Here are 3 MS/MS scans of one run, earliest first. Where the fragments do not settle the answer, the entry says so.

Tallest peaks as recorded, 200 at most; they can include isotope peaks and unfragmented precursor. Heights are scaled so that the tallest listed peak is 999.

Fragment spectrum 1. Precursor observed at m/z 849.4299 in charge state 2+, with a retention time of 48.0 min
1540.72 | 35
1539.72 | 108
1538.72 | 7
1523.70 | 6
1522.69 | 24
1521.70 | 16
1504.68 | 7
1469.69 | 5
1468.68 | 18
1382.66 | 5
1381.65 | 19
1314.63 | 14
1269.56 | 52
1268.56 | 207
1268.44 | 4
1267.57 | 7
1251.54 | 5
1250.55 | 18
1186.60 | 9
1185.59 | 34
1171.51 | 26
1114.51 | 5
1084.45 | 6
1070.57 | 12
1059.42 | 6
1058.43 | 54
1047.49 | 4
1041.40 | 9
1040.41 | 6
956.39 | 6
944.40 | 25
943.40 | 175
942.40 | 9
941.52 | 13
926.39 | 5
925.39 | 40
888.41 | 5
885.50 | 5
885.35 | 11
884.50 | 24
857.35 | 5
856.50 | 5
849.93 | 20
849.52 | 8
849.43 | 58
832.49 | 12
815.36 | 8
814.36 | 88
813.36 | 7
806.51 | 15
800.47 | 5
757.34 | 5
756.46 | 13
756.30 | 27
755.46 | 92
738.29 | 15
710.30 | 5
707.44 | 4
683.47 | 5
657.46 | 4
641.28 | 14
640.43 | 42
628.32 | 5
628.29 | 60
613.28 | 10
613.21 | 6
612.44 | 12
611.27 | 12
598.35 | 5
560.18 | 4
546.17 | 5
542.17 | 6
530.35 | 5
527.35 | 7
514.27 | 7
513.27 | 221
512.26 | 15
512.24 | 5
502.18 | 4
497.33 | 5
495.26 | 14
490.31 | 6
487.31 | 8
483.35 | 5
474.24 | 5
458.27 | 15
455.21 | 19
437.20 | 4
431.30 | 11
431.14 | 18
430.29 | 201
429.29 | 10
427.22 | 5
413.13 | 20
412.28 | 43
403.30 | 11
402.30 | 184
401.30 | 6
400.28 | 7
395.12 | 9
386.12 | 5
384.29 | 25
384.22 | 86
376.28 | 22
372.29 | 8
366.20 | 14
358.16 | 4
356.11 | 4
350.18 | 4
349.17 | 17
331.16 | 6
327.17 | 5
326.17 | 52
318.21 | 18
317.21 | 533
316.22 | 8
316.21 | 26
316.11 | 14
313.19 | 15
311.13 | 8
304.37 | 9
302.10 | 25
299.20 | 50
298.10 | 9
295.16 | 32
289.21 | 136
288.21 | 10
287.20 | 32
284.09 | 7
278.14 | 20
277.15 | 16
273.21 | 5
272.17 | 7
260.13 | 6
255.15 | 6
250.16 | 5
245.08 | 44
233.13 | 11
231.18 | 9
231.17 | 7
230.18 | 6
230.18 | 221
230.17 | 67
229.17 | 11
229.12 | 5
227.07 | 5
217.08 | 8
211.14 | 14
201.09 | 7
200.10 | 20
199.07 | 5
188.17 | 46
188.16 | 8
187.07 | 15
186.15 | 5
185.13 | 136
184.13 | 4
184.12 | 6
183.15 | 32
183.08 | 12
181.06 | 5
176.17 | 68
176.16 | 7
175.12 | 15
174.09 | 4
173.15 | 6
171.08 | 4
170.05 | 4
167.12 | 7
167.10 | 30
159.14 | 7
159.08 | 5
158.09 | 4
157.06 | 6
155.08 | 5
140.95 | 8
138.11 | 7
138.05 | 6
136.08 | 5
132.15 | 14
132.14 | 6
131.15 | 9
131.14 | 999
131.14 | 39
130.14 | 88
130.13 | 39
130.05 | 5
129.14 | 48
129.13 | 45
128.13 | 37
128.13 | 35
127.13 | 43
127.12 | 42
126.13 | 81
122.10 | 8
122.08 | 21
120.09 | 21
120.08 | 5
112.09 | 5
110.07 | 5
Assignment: unknown

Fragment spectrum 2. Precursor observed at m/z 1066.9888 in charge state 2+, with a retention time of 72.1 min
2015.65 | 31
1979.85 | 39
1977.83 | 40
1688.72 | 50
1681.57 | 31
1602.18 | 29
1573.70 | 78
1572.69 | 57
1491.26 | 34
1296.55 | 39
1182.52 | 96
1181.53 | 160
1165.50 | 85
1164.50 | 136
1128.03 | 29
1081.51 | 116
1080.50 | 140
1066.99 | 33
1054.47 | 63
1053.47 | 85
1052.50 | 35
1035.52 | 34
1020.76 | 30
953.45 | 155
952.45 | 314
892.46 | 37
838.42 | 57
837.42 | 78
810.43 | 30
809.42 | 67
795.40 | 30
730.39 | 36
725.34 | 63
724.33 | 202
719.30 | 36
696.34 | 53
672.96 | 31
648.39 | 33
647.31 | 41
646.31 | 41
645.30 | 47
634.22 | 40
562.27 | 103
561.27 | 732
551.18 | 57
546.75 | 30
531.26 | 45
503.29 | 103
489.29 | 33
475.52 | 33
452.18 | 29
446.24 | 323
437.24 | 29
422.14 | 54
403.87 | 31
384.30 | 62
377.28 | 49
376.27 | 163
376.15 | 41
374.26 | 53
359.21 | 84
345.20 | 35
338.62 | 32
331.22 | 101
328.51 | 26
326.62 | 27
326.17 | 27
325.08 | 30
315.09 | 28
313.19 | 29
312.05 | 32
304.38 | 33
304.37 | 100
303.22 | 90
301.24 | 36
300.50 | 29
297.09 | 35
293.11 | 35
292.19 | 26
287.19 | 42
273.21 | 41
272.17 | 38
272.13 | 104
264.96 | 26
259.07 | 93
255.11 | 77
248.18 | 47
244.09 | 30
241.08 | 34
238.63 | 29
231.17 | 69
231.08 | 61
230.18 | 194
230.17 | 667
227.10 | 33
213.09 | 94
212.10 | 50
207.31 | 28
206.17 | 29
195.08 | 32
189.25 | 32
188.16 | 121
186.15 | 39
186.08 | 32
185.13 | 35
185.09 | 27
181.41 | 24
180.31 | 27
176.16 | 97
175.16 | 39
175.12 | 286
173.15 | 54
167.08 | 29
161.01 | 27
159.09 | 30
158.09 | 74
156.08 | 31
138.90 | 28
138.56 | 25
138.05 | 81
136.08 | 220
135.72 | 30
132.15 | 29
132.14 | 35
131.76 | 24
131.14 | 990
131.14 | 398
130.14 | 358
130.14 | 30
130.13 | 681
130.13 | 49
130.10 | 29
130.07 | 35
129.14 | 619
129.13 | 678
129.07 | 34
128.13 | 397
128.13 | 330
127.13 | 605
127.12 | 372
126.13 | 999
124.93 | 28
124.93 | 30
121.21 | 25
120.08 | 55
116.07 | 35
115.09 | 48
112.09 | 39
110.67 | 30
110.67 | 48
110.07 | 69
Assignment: unassigned

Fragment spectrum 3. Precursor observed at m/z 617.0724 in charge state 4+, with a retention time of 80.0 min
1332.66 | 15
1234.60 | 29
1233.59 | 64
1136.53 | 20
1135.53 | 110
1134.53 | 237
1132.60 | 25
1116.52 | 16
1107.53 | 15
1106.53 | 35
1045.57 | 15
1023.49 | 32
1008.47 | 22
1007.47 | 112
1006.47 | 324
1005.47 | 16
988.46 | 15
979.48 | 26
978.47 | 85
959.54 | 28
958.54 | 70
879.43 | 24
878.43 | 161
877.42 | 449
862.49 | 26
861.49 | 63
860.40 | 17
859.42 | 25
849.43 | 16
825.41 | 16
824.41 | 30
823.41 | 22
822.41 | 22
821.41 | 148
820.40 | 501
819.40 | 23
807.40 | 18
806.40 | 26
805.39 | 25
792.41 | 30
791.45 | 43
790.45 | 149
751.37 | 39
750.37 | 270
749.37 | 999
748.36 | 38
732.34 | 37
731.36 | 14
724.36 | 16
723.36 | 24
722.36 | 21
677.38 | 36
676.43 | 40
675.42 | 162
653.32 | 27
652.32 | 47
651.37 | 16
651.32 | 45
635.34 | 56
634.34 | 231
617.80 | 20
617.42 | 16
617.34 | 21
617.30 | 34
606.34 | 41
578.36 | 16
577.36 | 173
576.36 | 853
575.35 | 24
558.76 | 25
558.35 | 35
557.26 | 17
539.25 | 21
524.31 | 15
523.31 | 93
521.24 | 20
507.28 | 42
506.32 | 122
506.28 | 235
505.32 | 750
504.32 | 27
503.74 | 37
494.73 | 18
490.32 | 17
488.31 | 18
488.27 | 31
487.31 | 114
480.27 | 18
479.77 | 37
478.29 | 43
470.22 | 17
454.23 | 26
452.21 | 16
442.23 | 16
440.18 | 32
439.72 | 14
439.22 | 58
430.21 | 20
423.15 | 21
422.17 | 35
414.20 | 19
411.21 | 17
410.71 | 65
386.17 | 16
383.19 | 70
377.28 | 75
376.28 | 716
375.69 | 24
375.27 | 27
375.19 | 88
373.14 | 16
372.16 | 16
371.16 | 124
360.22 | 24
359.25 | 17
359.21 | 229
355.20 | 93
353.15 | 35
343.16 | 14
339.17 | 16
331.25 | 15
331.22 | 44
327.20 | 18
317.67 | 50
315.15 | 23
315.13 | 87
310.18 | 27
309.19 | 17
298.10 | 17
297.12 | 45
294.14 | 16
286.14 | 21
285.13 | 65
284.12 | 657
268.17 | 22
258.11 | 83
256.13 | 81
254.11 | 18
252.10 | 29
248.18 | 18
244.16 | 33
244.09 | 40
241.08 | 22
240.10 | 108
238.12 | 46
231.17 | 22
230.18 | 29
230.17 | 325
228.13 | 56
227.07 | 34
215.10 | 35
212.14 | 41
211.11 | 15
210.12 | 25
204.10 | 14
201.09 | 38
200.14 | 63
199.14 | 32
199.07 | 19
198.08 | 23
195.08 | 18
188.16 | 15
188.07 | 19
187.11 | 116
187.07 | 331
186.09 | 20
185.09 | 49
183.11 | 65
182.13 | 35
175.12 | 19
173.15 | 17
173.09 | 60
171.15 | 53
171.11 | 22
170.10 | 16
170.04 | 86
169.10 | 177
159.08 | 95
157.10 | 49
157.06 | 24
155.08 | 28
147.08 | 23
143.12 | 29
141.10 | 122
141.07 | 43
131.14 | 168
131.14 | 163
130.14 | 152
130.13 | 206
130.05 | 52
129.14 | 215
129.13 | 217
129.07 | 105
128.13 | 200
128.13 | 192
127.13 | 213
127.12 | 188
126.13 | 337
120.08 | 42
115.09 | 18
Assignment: [TMT6plex]-EFQDAGEQVVSSPADVAEK[TMT6plex] picked at isotope +1 [almost certain, 99%]
Matched intensity: 85%; From protein: 3-hydroxyisobutyrate dehydrogenase, mitochondrial (HIBADH, P31937)
Interpreted peaks: 120.08: immonium F; 126.13: reporter ion; 127.12: reporter ion; 127.13: reporter ion; 128.13: reporter ion; 128.13: reporter ion; 129.07: internal AG; 129.13: reporter ion; 129.14: reporter ion; 130.13: reporter ion; 130.14: reporter ion; 131.14: reporter ion; 131.14: reporter ion; 141.10: internal PA-CO; 143.12: internal VA-CO; 157.10: internal SP-CO; 159.08: internal DA-CO; 169.10: internal PA; 170.10: internal PA isotope; 171.11: internal VA; 171.15: internal VV-CO; 173.09: internal AE-CO; 185.09: internal SP; 187.07: internal DA; 187.11: internal VS; 188.07: internal DA isotope; 199.14: internal VV; 200.14: internal QV-CO; 201.09: internal AE; 215.10: internal DV; 228.13: internal QV; 230.17: intact tag; 231.17: intact tag isotope; 238.12: internal SPA-H2O; 240.10: internal EQ-H2O; 244.09: internal QD; 244.16: y2-H2O++; 256.13: internal SPA; 258.11: internal EQ; 284.12: internal PAD; 285.13: internal PAD isotope; 286.14: internal ADV; 315.13: internal QDA; 327.20: internal QVV; 331.22: a1+; 343.16: internal SSPA; 359.21: b1+; 359.25: y1-NH3+; 360.22: b1+ isotope; 371.16: internal SPAD; 372.16: internal SPAD isotope; 373.14: internal DAGE; 376.28: y1+; 377.28: y1+ isotope; 383.19: internal PADV; 386.17: internal AGEQ; 414.20: internal GEQV; 454.23: internal PADVA; 478.29: a2+; 479.77: y7++; 480.27: y7++ isotope; 487.31: y2-H2O+; 488.27: b2-H2O+; 488.31: y2-H2O+ isotope; 505.32: y2+; 506.28: b2+; 506.32: y2+ isotope; 507.28: b2+ isotope; 558.35: y3-H2O+; 576.36: y3+; 577.36: y3+ isotope; 578.36: y3+ 2nd isotope; 606.34: a3+; 634.34: b3+; 635.34: b3+ isotope; 675.42: y4+; 676.43: y4+ isotope; 731.36: b4-H2O+; 732.34: b4-NH3+; 749.37: b4+; 750.37: b4+ isotope; 751.37: b4+ 2nd isotope; 790.45: y5+; 791.45: y5+ isotope; 792.41: a5+; 820.40: b5+; 821.41: b5+ isotope; 822.41: b5+ 2nd isotope; 823.41: b5+ 3rd isotope; 849.43: a6+; 859.42: b6-H2O+; 860.40: b6-NH3+; 861.49: y6+; 862.49: y6+ isotope; 877.42: b6+; 878.43: b6+ isotope; 879.43: b6+ 2nd isotope; 958.54: y7+; 959.54: y7+ isotope; 978.47: a7+; 979.48: a7+ isotope; 988.46: b7-H2O+; 1006.47: b7+; 1007.47: b7+ isotope; 1008.47: b7+ 2nd isotope; 1045.57: y8+; 1106.53: a8+; 1107.53: a8+ isotope; 1116.52: b8-H2O+; 1132.60: y9+; 1134.53: b8+; 1135.53: b8+ isotope; 1136.53: b8+ 2nd isotope; 1233.59: b9+; 1234.60: b9+ isotope; 1332.66: b10+

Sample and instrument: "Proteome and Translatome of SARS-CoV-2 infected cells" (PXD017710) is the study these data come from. Organism(s): Homo sapiens. Recorded for this sample: run type: fraction series; material: cells; fraction: 1. Digestion enzyme: trypsin. These are HCD spectra acquired on Q Exactive HF.